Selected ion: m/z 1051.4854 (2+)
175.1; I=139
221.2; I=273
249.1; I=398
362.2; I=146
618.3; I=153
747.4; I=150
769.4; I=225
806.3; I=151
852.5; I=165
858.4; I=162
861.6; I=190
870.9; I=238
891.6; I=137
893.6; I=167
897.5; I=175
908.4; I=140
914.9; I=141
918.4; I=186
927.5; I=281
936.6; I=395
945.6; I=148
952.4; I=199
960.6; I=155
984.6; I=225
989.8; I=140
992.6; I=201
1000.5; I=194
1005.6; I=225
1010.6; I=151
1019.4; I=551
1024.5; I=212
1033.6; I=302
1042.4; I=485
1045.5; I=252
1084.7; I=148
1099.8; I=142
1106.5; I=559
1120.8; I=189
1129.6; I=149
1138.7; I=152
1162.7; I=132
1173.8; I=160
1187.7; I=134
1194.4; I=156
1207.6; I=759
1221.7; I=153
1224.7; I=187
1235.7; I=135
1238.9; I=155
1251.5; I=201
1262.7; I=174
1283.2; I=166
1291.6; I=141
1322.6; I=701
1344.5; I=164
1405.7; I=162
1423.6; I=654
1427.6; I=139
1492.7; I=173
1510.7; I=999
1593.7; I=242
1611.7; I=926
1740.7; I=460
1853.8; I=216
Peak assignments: 175.1 y1 | 618.3 y4 | 747.4 y5 | 1019.4 y8 | 1106.5 y9 | 1207.6 y10 | 1322.6 y11 | 1423.6 y12 | 1510.7 y13 | 1611.7 y14 | 806.3 y14++ | 1740.7 y15 | 870.9 y15++ | 1853.8 y16 | 927.5 y16++ | 249.1 b2 | 362.2 b3 | 1405.7 y12-H2O | 1492.7 y13-H2O | 1593.7 y14-H2O | 918.4 y16-H2O++ | 221.2 a2 | 1042.4 prec-H2O++
Sequence: TFLETSTDTSGTNEWEKR 99%
PTMs: none
Formula: C89H136N24O35
Share of listed intensity explained: 55%
Bonds covered: 12 of 17
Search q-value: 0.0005
Source protein: Band 4.1-like protein 3 isoform X1 (EPB41L3, A0A6J0TT08)
Taxon: Pogona vitticeps
Order taken from the database: T1-F2, G11-N13, W15-K17

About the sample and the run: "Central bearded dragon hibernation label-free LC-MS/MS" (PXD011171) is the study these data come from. The origin of the sample is Pogona vitticeps. Digestion of the proteins employed trypsin. Data acquired on Orbitrap Fusion Lumos. Low-resolution MS/MS; allow 0.5 m/z on fragment masses.